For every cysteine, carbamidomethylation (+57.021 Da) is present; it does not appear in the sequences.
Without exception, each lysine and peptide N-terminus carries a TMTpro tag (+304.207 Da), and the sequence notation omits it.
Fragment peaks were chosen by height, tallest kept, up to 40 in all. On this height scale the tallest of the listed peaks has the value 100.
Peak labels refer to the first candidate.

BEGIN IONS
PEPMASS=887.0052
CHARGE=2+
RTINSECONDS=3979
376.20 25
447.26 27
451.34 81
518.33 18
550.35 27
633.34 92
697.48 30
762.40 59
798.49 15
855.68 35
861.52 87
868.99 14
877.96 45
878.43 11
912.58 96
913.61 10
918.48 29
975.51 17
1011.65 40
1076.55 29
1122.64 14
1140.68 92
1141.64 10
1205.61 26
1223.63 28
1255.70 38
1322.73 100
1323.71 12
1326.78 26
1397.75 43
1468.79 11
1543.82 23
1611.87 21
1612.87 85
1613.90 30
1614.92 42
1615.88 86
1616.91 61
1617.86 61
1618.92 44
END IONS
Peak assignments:
  451.34 y1 +K
  550.35 y2 +V
  697.48 y3 +F
  798.49 y4 +T
  855.68 y5 +G
  912.58 y6 +G
  1011.65 y7 +V
  1140.68 y8 +E
  1255.70 y9 +D
  1326.78 y10 +A
  1397.75 y11 +A
  376.20 b1 +A
  447.26 b2 +A
  518.33 b3 +A
  633.34 b4 +D
  762.40 b5 +E
  861.52 b6 +V
  918.48 b7 +G
  975.51 b8 +G
  1076.55 b9 +T
  1223.63 b10 +F
  1322.73 b11 +V
  1122.64 y8-H2O
  1205.61 b10-H2O
  877.96 prec-H2O 2+
  913.61 y6 isotope
  1141.64 y8 isotope
  1323.71 b11 isotope
Proposed peptide: AAADEVGGTFVK [99%]
PTMs: only the fixed ones | Chemical formula: C67[13C]14H131N15[15N]4O24 | Monoisotopic mass: 1771.9965 Da | Bond coverage: 11 of 11 | Source protein: Short-chain dehydrogenase/reductase in hypothetical Actinobacterial gene cluster (KY5_1406c, A0A291Q4N2) | Protein's organism: Streptomyces formicae | Measured neutral mass: 1771.996 Da

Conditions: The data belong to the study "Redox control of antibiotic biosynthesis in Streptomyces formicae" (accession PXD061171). In terms of species, the sample is from Streptomyces formicae. Conditions of this sample: material: whole-cell biomass; medium: SFM agar; time: 5 days growth. Proteolytic enzyme: trypsin. Instrument used: Orbitrap Eclipse. Fragmentation used: CID. Low-resolution MS/MS; allow 0.5 m/z on fragment masses.